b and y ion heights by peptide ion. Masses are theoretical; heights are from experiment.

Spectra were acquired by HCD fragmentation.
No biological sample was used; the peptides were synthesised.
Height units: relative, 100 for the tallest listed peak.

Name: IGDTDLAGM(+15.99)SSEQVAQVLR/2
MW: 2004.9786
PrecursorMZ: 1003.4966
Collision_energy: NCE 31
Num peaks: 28
171.113 9 b2
175.119 44 y1
286.140 26 b3
288.203 44 y2
387.187 18 b4
387.271 43 y3
502.214 96 b5
515.330 43 y4
586.367 93 y5
615.298 22 b6
685.436 38 y6
686.336 16 b7
743.357 7 b8
752.893 3 y14(2+)
813.494 41 y7
890.392 6 b9
942.537 28 y8
977.424 1 b10
1029.569 51 y9
1116.601 99 y10
1193.499 3 b12
1263.636 21 y11
1320.658 100 y12
1391.695 68 y13
1420.626 1 b14
1491.663 1 b15
1504.779 15 y14
1619.806 7 y15

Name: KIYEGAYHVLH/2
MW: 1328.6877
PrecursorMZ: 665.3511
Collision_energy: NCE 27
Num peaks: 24
156.077 100 y1
242.186 15 b2
269.161 42 y2
368.229 11 y3
405.250 8 b3
481.740 27 b8(2+)
505.288 11 y4
531.274 24 b9(2+)
534.292 5 b4
544.762 20 y9(2+)
587.816 11 b10(2+)
591.314 1 b5
601.304 8 y10(2+)
662.351 4 b6
668.352 9 y5
739.389 4 y6
796.410 29 y7
825.414 7 b7
925.453 20 y8
962.473 11 b8
1061.542 28 b9
1088.516 66 y9
1174.625 44 b10
1201.600 16 y10

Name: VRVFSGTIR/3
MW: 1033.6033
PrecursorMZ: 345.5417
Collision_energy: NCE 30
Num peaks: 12
175.119 100 y1
195.129 6 y3(2+)
256.177 55 b2
288.203 85 y2
355.245 56 b3
389.251 29 y3
446.272 74 y4
468.275 13 y8(2+)
502.314 35 b4
533.304 45 y5
589.346 5 b5
646.367 11 b6

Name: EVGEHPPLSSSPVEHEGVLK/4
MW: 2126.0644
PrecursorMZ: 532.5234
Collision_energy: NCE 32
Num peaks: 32
147.113 26 y1
229.118 8 b2
260.197 12 y2
304.171 5 y8(3+)
336.522 6 y9(3+)
341.698 6 y6(2+)
406.219 3 y7(2+)
416.287 9 y4
455.753 7 y8(2+)
461.249 16 y13(3+)
504.280 100 y9(2+)
525.951 16 y15(3+)
545.329 9 y5
547.796 28 y10(2+)
552.241 3 b5
571.637 10 y16(3+)
591.312 15 y11(2+)
609.293 2 b12(2+)
633.658 34 y18(3+)
634.828 39 y12(2+)
649.294 2 b6
658.828 5 b13(2+)
682.388 24 y6
691.370 2 y13(2+)
739.896 8 y14(2+)
788.422 48 y15(2+)
811.431 32 y7
856.400 2 b16(2+)
910.499 14 y8
921.473 3 y17(2+)
1007.552 29 y9
1094.584 2 y10

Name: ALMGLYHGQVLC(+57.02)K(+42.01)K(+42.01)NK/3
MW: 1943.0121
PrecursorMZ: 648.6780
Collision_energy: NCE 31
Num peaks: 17
147.113 10 y1
185.128 23 b2
261.156 4 y2
373.190 2 b4
431.261 4 y3
601.367 7 y4
648.348 57 y10(2+)
729.880 16 y11(2+)
761.397 23 y5
786.422 3 y12(2+)
814.932 48 y13(2+)
874.482 13 y6
880.453 100 y14(2+)
971.477 3 b9
973.550 8 y7
1158.630 25 y9
1295.689 4 y10

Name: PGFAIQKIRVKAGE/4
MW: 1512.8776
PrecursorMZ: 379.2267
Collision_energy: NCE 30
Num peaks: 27
148.060 24 y1
155.081 31 b2
205.082 13 y2
302.150 83 b3
330.195 2 y6(2+)
337.875 10 b9(3+)
373.187 100 b4
381.240 3 y10(3+)
386.737 17 y7(2+)
404.214 5 y4
404.919 5 y11(3+)
437.275 1 b12(3+)
450.785 65 y8(2+)
453.942 6 y12(3+)
456.282 4 b13(3+)
472.949 9 y13(3+)
486.271 9 b5
503.282 5 y5
506.309 98 b9(2+)
514.814 47 y9(2+)
571.356 25 y10(2+)
606.875 47 y11(2+)
659.383 8 y6
772.468 14 y7
900.562 8 y8
1011.610 2 b9
1028.621 3 y9

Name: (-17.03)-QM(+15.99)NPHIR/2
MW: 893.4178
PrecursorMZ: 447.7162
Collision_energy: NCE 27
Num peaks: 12
175.119 46 y1
259.075 41 b2
261.661 49 y4(2+)
288.203 47 y2
318.682 21 y5(2+)
373.118 37 b3
392.200 5 y6(2+)
425.262 31 y3
522.315 100 y4
607.229 24 b5
636.358 28 y5
720.313 10 b6

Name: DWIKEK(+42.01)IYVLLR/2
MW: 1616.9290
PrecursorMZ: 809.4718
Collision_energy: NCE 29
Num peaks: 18
175.119 19 y1
288.203 10 y2
302.114 100 b2
401.287 17 y3
415.198 18 b3
500.355 13 y4
602.377 72 y9(2+)
658.919 40 y10(2+)
663.419 29 y5
672.335 13 b5
751.958 25 y11(2+)
776.503 28 y6
842.441 13 b6
946.608 42 y7
955.525 4 b7
1075.651 69 y8
1203.746 61 y9
1316.830 10 y10

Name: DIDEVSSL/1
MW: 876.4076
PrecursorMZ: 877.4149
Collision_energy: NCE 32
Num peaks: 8
219.134 8 y2
229.118 46 b2
306.166 5 y3
344.145 100 b3
405.234 2 y4
473.188 65 b4
572.256 7 b5
659.288 2 b6

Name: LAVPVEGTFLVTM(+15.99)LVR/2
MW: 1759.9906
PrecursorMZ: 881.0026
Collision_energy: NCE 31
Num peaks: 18
175.119 25 y1
185.128 93 b2
274.187 4 y2
284.197 16 b3
381.250 10 b4
387.271 5 y3
534.307 9 y4
635.354 45 y5
734.423 48 y6
739.408 100 y13(2+)
788.942 14 y14(2+)
847.507 39 y7
994.575 38 y8
1095.623 16 y9
1152.645 57 y10
1281.687 72 y11
1380.755 18 y12
1477.808 49 y13

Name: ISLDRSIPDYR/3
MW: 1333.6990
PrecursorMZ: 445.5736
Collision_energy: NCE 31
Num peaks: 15
175.119 9 y1
201.123 9 b2
275.635 9 y4(2+)
338.182 100 y2
453.209 4 y3
453.743 5 y7(2+)
511.257 3 y8(2+)
550.262 16 y4
567.799 20 y9(2+)
585.336 3 b5
611.315 70 y10(2+)
663.346 3 y5
672.367 10 b6
750.378 2 y6
785.452 4 b7

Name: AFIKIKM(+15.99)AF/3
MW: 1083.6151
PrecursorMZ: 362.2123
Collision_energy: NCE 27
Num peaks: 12
166.086 95 y1
219.113 32 b2
237.123 19 y2
377.220 73 y6(2+)
384.159 22 y3
424.757 21 b7(2+)
433.762 88 y7(2+)
507.296 63 y8(2+)
512.254 38 y4
625.338 86 y5
753.433 100 y6
866.517 14 y7

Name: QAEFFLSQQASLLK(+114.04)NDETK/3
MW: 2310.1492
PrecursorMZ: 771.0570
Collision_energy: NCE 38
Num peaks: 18
147.113 21 y1
200.103 38 b2
248.160 34 y2
329.146 34 b3
377.203 13 y3
476.214 12 b4
492.230 22 y4
606.273 100 y5
623.282 13 b5
736.366 18 b6
823.398 6 b7
848.411 74 y6
961.495 67 y7
1074.579 20 y8
1161.611 46 y9
1232.648 39 y10
1360.707 12 y11
1575.797 9 y13